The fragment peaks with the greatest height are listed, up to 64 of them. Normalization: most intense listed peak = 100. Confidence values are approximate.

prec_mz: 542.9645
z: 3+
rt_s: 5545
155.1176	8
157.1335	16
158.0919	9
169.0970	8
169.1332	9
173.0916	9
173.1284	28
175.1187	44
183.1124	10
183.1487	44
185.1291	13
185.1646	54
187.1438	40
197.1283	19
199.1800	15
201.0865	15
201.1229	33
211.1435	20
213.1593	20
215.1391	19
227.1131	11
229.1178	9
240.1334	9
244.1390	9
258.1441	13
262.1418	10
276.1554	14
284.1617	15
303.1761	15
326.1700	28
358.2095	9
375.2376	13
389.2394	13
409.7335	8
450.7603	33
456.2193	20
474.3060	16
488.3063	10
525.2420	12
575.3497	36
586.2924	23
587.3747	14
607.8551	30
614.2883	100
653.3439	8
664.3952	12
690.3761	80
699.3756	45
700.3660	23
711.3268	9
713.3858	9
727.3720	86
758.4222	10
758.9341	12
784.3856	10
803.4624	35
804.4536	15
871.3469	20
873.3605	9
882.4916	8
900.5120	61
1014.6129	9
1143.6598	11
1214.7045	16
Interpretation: SRPDSALPLDTVLSR [99%]
Formula: C69H119N21O24
Monoisotopic mass: 1625.8737 Da
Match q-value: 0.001
Protein match: Transcriptional regulator, AraC family (SPO0258, Q5LX50)
Protein positions: 83-97
Organism: Ruegeria pomeroyi
Precursor neutral mass: 1625.872 Da
Cleavage: one end was not made by the enzyme
Residues whose order the peaks leave open: S1-R2, P3-D4, S5-A6, L13-S14
Fragment annotation: 175.1187 [y1+]; 375.2376 [y3+]; 474.3060 [y4+]; 575.3497 [y5+]; 690.3761 [y6+]; 803.4624 [y7+]; 900.5120 [y8+]; 450.7603 [y8++]; 244.1390 [b2+]; 456.2193 [b4+]; 614.2883 [b6+]; 727.3720 [b7+]; 158.0919 [y1-NH3+]; 358.2095 [y3-NH3+]; 227.1131 [b2-NH3+]; 525.2420 [b5-H2O+]; 586.2924 [a6+]; 699.3756 [a7+]; 157.1335 [int AL-CO]; 173.1284 [int TV-CO]; 183.1124 [int TV-H2O]; 183.1487 [int LP-CO]; 185.1291 [int AL]; 185.1646 [int VL-CO]; 201.1229 [int TV]; 211.1435 [int LP]; 213.1593 [int VL]; 229.1178 [int LD]; 326.1700 [int PLD]

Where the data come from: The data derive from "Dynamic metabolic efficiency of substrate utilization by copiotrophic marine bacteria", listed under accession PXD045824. Species in the dataset: Alteromonas macleodii and Ruegeria pomeroyi DSS-3. Conditions of this sample: strain: DSS-3; material: cells; medium: acetate. Digestion enzyme: trypsin. Data acquired on Orbitrap Fusion.